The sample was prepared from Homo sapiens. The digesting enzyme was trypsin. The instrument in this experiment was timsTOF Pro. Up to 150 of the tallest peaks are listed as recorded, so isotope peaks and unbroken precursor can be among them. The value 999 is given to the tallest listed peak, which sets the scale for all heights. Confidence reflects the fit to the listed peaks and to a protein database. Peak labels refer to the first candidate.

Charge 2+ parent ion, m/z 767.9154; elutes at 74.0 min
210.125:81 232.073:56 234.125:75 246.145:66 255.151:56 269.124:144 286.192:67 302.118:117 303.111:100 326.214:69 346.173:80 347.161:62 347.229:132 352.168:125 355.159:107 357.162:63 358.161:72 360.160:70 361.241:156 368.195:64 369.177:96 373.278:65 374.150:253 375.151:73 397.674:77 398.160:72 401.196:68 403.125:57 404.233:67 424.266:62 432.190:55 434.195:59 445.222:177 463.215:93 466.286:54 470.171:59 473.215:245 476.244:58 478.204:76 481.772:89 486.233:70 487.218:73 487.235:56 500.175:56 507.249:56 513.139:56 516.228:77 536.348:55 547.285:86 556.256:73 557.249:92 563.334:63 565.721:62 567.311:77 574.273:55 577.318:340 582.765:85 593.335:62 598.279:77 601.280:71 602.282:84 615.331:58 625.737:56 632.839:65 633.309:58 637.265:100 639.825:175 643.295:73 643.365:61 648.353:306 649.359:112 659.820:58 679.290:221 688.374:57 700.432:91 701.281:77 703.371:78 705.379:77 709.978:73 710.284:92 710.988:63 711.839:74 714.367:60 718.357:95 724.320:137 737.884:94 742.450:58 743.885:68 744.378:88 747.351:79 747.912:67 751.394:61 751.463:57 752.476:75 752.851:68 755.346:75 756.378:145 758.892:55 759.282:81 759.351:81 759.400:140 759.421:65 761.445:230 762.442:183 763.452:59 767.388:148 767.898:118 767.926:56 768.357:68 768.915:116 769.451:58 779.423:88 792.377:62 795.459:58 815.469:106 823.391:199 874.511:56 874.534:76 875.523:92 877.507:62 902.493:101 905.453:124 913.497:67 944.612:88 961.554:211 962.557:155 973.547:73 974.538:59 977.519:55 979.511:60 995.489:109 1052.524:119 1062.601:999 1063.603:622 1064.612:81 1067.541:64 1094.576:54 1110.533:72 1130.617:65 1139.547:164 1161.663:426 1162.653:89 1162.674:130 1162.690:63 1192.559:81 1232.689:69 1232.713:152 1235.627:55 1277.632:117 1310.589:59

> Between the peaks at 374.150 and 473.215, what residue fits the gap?
The separation is 99.065, consistent with valine (V) at residue mass 99.068.

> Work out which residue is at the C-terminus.
K = lysine.

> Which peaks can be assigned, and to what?
361.241 y3, 577.318 y5, 648.353 y6, 761.445 y7, 874.534 y8, 961.554 y9, 1062.601 y10, 1161.663 y11, 1232.713 y12, 303.111 b3, 374.150 b4, 473.215 b5, 574.273 b6, 556.256 b6-H2O, 643.295 b7-H2O, 756.378 b8-H2O, 445.222 a5, 758.892 precursor-H2O^2+, 759.400 precursor-NH3^2+, 375.151 b4 isotope, 649.359 y6 isotope, 962.557 y9 isotope, 1063.603 y10 isotope, 1064.612 y10 2nd isotope, 1162.674 y11 isotope

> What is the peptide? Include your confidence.
  AGC(+71.04)AVTSLLASELTK (0.99)

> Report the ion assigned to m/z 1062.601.
m/z: 1062.601 | Ion: y10 | Description: the last 10 residues (TSLLASELTK), charge 1+

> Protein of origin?
Protein diaphanous homolog 1 (DIAPH1, O60610), residues 1225 to 1239.

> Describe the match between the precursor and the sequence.
The calculated m/z is 767.9109, so the error is +5.9 ppm.